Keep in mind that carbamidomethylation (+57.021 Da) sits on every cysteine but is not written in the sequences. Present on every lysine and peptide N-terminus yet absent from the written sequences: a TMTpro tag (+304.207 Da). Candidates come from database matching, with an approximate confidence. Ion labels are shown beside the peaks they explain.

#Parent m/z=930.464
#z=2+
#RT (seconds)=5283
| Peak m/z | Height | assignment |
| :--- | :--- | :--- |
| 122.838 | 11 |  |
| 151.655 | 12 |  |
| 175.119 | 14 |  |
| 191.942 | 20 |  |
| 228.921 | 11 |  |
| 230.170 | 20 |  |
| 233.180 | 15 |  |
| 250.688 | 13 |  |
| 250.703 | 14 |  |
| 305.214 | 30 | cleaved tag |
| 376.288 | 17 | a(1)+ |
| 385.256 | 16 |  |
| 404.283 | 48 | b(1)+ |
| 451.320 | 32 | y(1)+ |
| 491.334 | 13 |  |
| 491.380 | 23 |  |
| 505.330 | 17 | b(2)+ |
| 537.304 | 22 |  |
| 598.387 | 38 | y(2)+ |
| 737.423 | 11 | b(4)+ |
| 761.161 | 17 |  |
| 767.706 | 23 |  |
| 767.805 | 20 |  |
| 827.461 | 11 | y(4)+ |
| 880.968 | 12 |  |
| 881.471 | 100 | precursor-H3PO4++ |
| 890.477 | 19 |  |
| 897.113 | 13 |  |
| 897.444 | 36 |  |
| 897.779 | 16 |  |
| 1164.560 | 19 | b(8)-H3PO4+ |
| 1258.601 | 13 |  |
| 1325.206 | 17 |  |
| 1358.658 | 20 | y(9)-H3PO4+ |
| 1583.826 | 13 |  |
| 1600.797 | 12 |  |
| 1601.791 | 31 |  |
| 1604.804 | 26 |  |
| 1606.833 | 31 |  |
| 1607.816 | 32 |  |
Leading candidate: VTTMS[Phospho]ENDFK 0.95
Chemical formula: C65[13C]14H129N14[15N]4O28PS; Share of listed intensity explained: 39%; Backbone bonds with an ion: 6 of 9; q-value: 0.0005; Protein match: Junctional adhesion molecule B (Jam2, Q9JI59); Species: Mus musculus; Measured neutral mass: 1858.913 Da

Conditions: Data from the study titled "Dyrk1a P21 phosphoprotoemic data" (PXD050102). Sample: Mus musculus. Sample details: material: whole brain; time: postnatal day 21; extract: phosphopeptide immunoaffinity enrichment. Peptides were generated by digestion with trypsin. MS instrument: Orbitrap Fusion | fragmentation: HCD.